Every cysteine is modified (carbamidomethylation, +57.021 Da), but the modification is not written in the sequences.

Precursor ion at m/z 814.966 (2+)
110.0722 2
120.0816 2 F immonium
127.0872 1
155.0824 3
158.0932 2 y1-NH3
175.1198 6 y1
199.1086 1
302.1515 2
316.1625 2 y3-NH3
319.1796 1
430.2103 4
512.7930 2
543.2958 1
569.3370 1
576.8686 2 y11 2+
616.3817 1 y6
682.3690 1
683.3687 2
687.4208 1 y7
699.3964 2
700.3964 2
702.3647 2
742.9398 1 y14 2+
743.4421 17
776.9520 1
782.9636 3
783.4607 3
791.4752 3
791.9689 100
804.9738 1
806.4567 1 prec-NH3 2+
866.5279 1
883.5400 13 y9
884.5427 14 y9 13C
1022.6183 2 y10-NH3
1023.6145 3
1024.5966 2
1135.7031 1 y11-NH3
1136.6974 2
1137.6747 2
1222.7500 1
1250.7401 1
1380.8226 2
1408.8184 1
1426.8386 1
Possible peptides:
1. (carb)-TGFQLRPVAGLLSAR, probability 90%
Modified residues: carbamylation on the N-terminus
Formula: C72H121N23O20
Species: Homo sapiens
Observed mass: 1627.917 Da
Stretches of unproven order: G2-Q4, L5-R6, P7-V8, G10-A14

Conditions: The sample was sourced from Homo sapiens. Proteolytic enzyme: trypsin. Fragmentation used: HCD.